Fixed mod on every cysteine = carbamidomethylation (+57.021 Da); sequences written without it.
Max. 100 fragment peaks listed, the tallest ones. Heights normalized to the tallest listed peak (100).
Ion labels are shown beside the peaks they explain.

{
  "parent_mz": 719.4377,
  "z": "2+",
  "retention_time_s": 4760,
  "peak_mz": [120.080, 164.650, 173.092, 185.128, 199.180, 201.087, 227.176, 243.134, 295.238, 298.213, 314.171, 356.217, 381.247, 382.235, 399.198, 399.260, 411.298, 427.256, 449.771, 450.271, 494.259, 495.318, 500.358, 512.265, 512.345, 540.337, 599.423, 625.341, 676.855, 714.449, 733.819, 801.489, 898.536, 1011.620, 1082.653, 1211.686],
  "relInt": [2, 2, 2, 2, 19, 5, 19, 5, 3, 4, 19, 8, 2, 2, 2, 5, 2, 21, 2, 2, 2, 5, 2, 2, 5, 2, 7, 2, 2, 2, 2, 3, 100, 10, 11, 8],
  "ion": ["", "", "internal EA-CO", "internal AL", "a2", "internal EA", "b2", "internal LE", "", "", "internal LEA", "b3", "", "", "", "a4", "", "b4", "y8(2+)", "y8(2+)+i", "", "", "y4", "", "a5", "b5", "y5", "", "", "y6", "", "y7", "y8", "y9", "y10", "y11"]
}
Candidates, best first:
  LLEALPSDVLIVR, probability 99%
Elemental formula: C66H116N16O19
Calculated mass: 1436.8603 Da
Mass error: +0.4 ppm
Intensity explained: 89%
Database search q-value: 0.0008
Measured neutral mass: 1436.861 Da

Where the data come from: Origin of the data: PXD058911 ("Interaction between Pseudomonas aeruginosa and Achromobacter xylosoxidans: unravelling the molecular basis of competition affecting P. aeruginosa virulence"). The study's record names Pseudomonas aeruginosa and Achromobacter xylosoxidans. Proteins were run briefly into SDS-PAGE, excised as a single band, trypsin-digested, and the peptides analysed label-free by LC-MS/MS on a Q Exactive HF. The digesting enzyme was trypsin. Run on Q Exactive HF.